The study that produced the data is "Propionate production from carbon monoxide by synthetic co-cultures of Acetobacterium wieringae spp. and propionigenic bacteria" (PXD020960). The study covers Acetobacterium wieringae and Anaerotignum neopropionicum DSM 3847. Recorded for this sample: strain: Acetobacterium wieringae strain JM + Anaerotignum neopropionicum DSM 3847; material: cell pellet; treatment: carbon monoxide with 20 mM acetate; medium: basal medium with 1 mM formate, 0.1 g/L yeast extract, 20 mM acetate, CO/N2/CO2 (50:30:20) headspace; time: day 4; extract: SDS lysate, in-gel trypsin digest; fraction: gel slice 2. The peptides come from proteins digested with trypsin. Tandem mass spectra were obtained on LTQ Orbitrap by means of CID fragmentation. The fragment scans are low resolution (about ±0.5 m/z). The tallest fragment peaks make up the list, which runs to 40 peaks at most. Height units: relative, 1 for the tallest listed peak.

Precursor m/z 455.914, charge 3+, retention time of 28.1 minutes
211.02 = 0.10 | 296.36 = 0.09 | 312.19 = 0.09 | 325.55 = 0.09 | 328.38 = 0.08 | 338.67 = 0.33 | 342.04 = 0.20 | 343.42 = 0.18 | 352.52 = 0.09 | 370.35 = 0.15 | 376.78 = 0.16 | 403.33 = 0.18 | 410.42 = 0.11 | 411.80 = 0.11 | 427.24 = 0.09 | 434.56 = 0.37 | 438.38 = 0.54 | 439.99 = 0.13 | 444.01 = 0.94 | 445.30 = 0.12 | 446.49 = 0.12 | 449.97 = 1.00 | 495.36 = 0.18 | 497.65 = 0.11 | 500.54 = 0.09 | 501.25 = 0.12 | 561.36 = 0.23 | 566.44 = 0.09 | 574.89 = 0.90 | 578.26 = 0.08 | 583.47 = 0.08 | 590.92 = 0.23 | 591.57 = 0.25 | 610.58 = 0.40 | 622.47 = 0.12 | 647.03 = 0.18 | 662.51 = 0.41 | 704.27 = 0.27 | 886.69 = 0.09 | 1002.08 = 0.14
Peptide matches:
1. AKFDELTSDLVK - firm
Mods: none
Bonds covered: 4 of 11
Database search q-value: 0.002
Observed mass: 1364.720 Da
Stretches of unproven order: A1-E5, S8-V11
Annotation:
561.36: y(5)
662.51: y(6)
296.36: b(5)^2
704.27: b(6)
403.33: b(7)^2
610.58: b(11)^2
574.89: y(10)-H2O^2
445.30: b(4)-NH3
495.36: b(9)-H2O^2
449.97: precursor-H2O^3